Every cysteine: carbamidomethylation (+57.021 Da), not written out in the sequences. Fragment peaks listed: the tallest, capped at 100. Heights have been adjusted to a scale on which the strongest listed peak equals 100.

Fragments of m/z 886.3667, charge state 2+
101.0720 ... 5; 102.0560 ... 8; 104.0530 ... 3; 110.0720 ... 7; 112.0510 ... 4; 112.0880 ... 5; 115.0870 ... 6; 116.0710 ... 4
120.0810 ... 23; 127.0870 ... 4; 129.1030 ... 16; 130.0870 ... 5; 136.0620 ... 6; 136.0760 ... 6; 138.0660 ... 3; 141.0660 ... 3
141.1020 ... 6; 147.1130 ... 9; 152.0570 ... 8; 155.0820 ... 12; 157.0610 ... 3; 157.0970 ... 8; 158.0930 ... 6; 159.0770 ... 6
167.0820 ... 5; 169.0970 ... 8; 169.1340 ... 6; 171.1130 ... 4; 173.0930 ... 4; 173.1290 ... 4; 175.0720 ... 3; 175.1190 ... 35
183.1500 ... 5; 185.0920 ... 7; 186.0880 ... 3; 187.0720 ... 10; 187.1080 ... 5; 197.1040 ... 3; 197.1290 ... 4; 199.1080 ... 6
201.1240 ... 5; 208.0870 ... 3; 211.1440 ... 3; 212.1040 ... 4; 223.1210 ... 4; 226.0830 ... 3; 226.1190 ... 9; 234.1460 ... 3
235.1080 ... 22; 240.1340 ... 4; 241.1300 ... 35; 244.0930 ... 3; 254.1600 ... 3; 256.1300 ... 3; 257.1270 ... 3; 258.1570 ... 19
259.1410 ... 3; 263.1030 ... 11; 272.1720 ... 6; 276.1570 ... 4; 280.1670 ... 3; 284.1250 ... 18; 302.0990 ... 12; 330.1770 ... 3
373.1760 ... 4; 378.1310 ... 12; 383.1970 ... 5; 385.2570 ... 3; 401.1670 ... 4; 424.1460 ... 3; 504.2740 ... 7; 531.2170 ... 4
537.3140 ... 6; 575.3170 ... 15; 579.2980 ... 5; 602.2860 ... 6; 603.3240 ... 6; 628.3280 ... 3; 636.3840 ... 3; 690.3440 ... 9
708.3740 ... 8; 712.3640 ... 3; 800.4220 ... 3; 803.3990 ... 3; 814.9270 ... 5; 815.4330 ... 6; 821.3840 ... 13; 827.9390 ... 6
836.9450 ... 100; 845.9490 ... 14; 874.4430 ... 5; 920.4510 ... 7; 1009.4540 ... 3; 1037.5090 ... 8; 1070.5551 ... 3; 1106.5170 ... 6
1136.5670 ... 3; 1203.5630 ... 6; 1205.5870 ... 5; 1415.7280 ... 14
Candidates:
1. DFDAENADNFEDIEK (confidence 90%)
Mods: none
Theoretical neutral mass: 1770.7221 Da
Matched intensity: 16%
Bonds covered: 6 of 14
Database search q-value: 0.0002
Measured neutral mass: 1770.719 Da
Residues the ladder does not order: D1-F2, A4-A7, D8-E11, D12-I13
Annotated peaks:
- y1, 147.1130
- y2, 276.1570
- y4, 504.2740
- y8, 1009.4540
- b2, 263.1030
- b3, 378.1310
- y1-H2O, 129.1030
- y1-NH3, 130.0870
- a2, 235.1080
- immonium E, 102.0560
- immonium F, 120.0810

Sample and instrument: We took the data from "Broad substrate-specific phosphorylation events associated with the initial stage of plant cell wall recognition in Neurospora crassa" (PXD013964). The sample material stems from Neurospora crassa. Sample details: strain: FGSC 2489; genotype: wild type; medium: Vogel's salts, pre-grown on 2% sucrose; treatment: D-xylose; dose: 2 mM; time: 2 minute; extract: IMAC phosphopeptide enrichment. Digestion enzyme: trypsin. The data come from Q Exactive.